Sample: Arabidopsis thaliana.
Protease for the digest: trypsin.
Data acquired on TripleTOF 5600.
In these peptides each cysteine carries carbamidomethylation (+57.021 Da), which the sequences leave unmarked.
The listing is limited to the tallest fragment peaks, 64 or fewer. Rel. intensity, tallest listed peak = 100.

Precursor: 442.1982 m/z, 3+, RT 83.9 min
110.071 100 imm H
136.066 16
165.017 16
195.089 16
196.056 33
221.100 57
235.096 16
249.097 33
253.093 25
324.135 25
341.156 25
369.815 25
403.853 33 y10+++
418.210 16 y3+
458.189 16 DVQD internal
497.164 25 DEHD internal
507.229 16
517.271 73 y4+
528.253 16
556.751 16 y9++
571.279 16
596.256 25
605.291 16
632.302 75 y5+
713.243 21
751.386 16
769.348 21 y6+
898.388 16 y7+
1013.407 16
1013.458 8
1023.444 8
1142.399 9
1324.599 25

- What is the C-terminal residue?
  R = arginine.

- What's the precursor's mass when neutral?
  The expression (m/z − 1.00728) × 3 evaluates to 1323.573 Da.

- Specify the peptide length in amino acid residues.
  Residues: 11.

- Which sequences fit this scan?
  DPVDEHDVQDR - 99%